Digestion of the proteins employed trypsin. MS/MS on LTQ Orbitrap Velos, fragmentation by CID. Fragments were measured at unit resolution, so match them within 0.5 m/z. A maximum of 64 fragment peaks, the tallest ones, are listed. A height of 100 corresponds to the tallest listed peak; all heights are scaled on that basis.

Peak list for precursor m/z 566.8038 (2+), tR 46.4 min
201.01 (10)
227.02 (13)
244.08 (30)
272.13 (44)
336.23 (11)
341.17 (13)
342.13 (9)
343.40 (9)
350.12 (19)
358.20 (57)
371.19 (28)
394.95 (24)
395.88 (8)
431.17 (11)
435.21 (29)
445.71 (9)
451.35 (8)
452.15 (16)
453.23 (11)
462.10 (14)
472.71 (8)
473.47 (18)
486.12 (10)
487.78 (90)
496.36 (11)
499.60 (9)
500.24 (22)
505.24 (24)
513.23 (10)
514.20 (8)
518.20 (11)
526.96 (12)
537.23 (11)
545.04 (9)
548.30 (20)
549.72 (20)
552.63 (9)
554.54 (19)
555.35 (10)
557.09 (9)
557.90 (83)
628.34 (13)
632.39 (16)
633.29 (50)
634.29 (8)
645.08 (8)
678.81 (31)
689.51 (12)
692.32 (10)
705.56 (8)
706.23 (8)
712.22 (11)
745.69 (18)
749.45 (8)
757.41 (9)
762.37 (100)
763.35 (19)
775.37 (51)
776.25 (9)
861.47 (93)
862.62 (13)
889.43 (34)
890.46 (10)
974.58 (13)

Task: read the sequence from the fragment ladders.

The precursor at m/z 566.8038, charge 2+, has a neutral mass of 1131.593 Da.

y ions, from the C-terminus, starting at water plus a proton (19.018):
y ion 358.20: +339.18 = an unassigned stretch
y ion 505.24: +147.04 = F
y ion 633.29: +128.05 = K/Q
y ion 762.37: +129.08 = E
y ion 861.47: +99.10 = V
y ion 974.58: +113.11 = L/I
Beyond the last y ion, up to the whole peptide (MH+): 158.02 = a gap consistent with A + S, or G + T

b fragments, read from the N-terminus, starting with one proton (1.007):
b ion 272.13: +271.12 = a gap consistent with D + R
b ion 371.19: +99.06 = V
b ion 500.24: +129.05 = E
b ion 628.34: +128.10 = K/Q
b ion 775.37: +147.03 = F
b ion 889.43: +114.06 = N
MH+ - H2O - last b ion: 225.16 = a gap consistent with K/Q + P

So far the sequence reads [158.02]LVE(K/Q)FN[225.16], with masses in place of the unread parts. Any L could be I.

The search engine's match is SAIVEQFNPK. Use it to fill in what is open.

Gap 158.02 -> SA (158.069)
Gap 225.16 -> PK (225.148)
Whole peptide: calculated 1131.592 Da, measured 1131.593.

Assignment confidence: 99%
Labelled peaks: {"y2 or a3": 244.08, "b3": 272.13, "y3-NH3": 341.17, "y3": 358.20, "b4": 371.19, "y7^2": 431.17, "y8^2": 487.78, "b5": 500.24, "y4": 505.24, "p-H2O^2": 557.90, "b6": 628.34, "y5": 633.29, "y5 isotope": 634.29, "b7-H2O": 757.41, "y6": 762.37, "y6 isotope": 763.35, "b7": 775.37, "b7 isotope": 776.25, "y7": 861.47, "y7 isotope": 862.62, "b8": 889.43, "b8 isotope": 890.46, "y8": 974.58}